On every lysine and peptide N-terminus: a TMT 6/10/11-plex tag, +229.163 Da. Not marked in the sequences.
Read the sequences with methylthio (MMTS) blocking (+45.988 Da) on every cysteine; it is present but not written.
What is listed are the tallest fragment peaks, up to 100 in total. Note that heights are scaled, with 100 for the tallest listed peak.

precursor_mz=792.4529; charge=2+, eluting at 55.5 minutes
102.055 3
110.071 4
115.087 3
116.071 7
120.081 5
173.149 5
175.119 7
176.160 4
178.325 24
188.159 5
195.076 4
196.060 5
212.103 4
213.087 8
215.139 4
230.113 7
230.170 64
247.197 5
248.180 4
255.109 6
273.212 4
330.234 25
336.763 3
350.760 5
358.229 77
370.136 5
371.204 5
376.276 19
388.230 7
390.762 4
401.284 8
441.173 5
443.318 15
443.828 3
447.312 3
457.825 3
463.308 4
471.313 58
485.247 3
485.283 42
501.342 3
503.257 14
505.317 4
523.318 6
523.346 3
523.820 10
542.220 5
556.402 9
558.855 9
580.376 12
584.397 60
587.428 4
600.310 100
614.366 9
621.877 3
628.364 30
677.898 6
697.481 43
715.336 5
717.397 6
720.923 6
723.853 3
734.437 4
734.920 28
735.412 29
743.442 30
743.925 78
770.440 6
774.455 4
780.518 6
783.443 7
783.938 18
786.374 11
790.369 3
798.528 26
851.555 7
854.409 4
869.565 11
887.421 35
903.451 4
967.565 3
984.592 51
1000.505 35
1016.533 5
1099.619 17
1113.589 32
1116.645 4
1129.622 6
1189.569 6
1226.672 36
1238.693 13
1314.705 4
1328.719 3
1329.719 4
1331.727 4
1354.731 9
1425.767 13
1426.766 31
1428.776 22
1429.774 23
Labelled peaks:
m/z 116.071: y1
m/z 230.113: y2
m/z 485.283: y4
m/z 600.310: y5
m/z 715.336: y6
m/z 786.374: y7
m/z 887.421: y8
m/z 1000.505: y9
m/z 1113.589: y10
m/z 1226.672: y11
m/z 358.229: b1
m/z 471.313: b2
m/z 584.397: b3
m/z 697.481: b4
m/z 798.528: b5
m/z 869.565: b6
m/z 984.592: b7
m/z 1099.619: b8
m/z 628.364: b9(2+)
m/z 677.898: b10(2+)
m/z 734.920: b11(2+)
m/z 212.103: y2-H2O
m/z 213.087: y2-NH3
m/z 780.518: b5-H2O
m/z 851.555: b6-H2O
m/z 967.565: b7-NH3
m/z 1238.693: b9-NH3
m/z 330.234: a1
m/z 443.318: a2
m/z 556.402: a3
m/z 783.443: precursor-H2O(2+)
m/z 783.938: precursor-NH3(2+)
m/z 215.139: int LT
m/z 371.204: int DRV
m/z 485.247: int DRVN
m/z 230.170: intact tag
Sequence: QLLLTADDRVNP [0.99]
Chemical formula: C66[13C]4H119N18[15N]O22 | Bonds covered: 11 of 11 | Precursor neutral mass: 1582.891 Da

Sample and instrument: Source organism: Mus musculus. Experimental condition: strain: C57BL/6J; material: quadriceps muscle; extract: TiO2 phosphopeptide enrichment (acetyl-lysine flow-through); sex: male; mixed groups: young, aged, aged + Corylin, pooled reference. The enzyme used for digestion was trypsin. Tandem mass spectra were obtained on Orbitrap Fusion Lumos.